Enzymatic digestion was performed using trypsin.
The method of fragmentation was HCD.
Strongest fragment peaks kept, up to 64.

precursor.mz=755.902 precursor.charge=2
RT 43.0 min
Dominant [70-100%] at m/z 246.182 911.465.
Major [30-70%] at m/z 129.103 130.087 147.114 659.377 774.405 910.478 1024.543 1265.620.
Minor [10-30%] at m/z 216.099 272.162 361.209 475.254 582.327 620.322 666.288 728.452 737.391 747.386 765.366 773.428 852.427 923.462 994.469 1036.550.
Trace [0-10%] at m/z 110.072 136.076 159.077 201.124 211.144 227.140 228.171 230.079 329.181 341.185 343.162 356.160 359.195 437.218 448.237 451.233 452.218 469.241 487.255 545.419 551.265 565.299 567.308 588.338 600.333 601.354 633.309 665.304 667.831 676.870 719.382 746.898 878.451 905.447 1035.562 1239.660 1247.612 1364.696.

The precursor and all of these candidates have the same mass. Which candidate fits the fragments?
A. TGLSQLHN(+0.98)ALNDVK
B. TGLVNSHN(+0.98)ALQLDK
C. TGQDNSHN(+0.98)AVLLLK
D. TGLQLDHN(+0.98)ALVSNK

The answer is A, TGLSQLHN(+0.98)ALNDVK. The number of matched b and y ions is 23 for A, 6 for B, 4 for C and 6 for D.

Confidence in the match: firm
Fragment assignments: 110.07 [imm H] | 129.10 [y1-H2O] | 130.09 [y1-NH3] | 147.11 [y1] | 159.08 [b2] | 201.12 [LS internal] | 216.10 [SQ internal] | 228.17 [y2-H2O] | 230.08 [ND internal] | 246.18 [y2] | 272.16 [b3] | 329.18 [LSQ internal] | 341.19 [b4-H2O] | 343.16 [LND internal] | 359.20 [b4] | 361.21 [y3] | 437.22 [LHN(+0.98)A internal] | 469.24 [b5-H2O] | 475.25 [y4] | 487.26 [b5] | 582.33 [b6-H2O] | 588.34 [y5] | 600.33 [b6] | 620.32 [y11^2] | 633.31 [b12^2] | 659.38 [y6] | 676.87 [y12^2] | 719.38 [b7-H2O] | 737.39 [b7] | 746.90 [prec-H2O^2] | 747.39 [prec-NH3^2] | 774.41 [y7] | 852.43 [b8] | 905.45 [b9-H2O] | 911.47 [y8] | 923.46 [b9] | 1024.54 [y9] | 1036.55 [b10] | 1247.61 [b12-H2O] | 1265.62 [b12] | 1364.70 [b13]